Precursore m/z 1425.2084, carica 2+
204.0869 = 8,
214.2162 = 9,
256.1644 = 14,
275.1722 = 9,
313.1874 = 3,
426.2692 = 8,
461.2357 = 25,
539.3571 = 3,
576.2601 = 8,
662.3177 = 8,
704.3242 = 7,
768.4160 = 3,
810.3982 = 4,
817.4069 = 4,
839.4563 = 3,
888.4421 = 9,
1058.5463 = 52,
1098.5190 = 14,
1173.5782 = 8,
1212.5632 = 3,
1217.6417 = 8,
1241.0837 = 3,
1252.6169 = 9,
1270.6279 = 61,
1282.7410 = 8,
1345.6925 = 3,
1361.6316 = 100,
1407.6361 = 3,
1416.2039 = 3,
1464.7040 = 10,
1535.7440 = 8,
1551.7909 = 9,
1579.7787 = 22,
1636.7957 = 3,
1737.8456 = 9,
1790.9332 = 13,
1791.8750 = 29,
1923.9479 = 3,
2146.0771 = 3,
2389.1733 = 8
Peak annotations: 256.1644 is b3, 275.1722 is y3, 313.1874 is internal ALQ, 426.2692 is b5, 461.2357 is y5, 539.3571 is b6, 576.2601 is y6, 704.3242 is y7, 768.4160 is b9, 810.3982 is y17-NH3^2, 817.4069 is y8, 839.4563 is b10, 888.4421 is y9, 1058.5463 is y11, 1098.5190 is y23^2, 1173.5782 is y12, 1212.5632 is y25^2, 1241.0837 is y26^2, 1252.6169 is y13-H2O, 1270.6279 is y13, 1416.2039 is precursor-H2O^2, 1464.7040 is y15, 1535.7440 is y16, 1551.7909 is a17, 1579.7787 is b17, 1636.7957 is y17, 1737.8456 is y18, 1791.8750 is b19, 1923.9479 is y19, 2146.0771 is b23, 2389.1733 is b25
Interpretation: AAIIGLDGGASWTTAGHPN(deam)GIALQDGEGAK
Assignment confidence: high, 99%
Formula: C123H193N35O43
Precursor error: +1.1 ppm
Matched intensity: 69%
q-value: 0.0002
Taxon: Dreissena polymorpha
Precursor neutral mass: 2848.402 Da
Residues whose order the peaks leave open: A1-I3, G16-H17, G20-I21, G26-E27, G28-K30

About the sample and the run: The sample under study is from Dreissena polymorpha. Cleaved with trypsin. Spectra were acquired on Q Exactive.